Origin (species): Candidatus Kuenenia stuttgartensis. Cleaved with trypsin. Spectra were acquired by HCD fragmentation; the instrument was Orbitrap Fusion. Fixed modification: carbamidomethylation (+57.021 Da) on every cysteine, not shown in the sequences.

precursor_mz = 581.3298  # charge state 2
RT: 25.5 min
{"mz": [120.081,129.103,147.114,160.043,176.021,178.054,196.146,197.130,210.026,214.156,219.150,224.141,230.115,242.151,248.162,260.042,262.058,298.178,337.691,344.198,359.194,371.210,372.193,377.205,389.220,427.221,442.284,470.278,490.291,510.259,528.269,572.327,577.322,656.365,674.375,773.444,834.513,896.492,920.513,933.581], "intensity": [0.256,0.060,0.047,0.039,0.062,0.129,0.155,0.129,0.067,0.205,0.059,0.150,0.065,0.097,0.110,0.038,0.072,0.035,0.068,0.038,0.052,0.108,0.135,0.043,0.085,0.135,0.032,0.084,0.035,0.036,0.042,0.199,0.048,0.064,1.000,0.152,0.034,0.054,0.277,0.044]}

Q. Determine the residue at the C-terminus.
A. The residue is lysine (K).

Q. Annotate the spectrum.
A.
147.11  y_1
248.16  y_2
377.21  y_3
490.29  y_4
577.32  y_5
674.38  y_6
337.69  y_6^2+
773.44  y_7
920.51  y_8
242.15  b_2
389.22  b_3
129.10  y_1-H2O
359.19  y_3-H2O
656.37  y_6-H2O
224.14  b_2-H2O
371.21  b_3-H2O
372.19  b_3-NH3
470.28  b_4-H2O
896.49  b_8-H2O
214.16  a_2
572.33  parent-H2O^2+
197.13  internal VP
298.18  internal PSL
344.20  internal FVP
427.22  internal PSLE
528.27  internal PSLET
120.08  immonium F

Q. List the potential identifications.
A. QLFVPSLETK - 99%

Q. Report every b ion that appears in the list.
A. b2 and b3.

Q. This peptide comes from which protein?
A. Alpha-D-GlcNAc alpha-1,2-L-rhamnosyltransferase (KsCSTR_34990, A0A6G7GTG7, Kuenenia stuttgartiensis), residues 58 to 67.